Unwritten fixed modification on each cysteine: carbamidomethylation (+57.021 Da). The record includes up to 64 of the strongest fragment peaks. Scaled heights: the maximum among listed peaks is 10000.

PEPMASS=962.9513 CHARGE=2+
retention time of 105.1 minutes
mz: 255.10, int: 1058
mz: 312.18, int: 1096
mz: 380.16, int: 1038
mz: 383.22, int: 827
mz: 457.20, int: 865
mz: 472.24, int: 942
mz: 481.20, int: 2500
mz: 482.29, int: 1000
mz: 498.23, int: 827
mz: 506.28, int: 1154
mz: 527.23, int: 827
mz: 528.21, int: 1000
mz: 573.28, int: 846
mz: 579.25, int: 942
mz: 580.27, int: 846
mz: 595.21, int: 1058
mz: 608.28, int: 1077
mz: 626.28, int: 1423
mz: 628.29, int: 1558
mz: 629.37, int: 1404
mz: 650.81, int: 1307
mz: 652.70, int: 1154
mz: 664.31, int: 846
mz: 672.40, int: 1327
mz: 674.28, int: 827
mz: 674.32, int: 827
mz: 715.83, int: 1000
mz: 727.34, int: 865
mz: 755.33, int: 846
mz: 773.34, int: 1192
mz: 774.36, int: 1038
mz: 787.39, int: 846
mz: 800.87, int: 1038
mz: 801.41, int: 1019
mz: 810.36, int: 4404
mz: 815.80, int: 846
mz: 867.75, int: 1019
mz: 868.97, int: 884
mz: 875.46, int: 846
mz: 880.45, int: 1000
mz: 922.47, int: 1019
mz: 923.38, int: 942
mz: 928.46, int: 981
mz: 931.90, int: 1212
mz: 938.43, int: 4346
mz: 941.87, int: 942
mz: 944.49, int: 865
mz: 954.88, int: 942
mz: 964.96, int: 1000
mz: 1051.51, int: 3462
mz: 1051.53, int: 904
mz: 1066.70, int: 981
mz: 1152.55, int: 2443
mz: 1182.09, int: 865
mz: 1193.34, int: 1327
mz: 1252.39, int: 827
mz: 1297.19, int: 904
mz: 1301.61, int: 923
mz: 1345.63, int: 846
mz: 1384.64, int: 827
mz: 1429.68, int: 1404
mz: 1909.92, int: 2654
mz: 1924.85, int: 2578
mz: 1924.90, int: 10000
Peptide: FYSVEFTIQETVCSSK
Reliability: highly likely, 90%
Modifications: only the fixed ones | Elemental formula: C86H129N19O29S | Theoretical neutral mass: 1923.8924 Da | Explained intensity: 40% | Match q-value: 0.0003 | Neutral mass: 1923.888 Da
Peak identities: 380.16 [b3-18], 472.24 [internal TIQE], 481.20 [y4], 580.27 [y5], 608.28 [b5-18], 626.28 [b5], 755.33 [b6-18], 773.34 [b6], 810.36 [y7], 938.43 [y8], 1051.51 [y9], 1152.55 [y10], 1345.63 [b11], 1924.90 [parent]

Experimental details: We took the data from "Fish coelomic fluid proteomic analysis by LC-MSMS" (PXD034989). The digesting enzyme was trypsin. Source instrument: timsTOF Pro.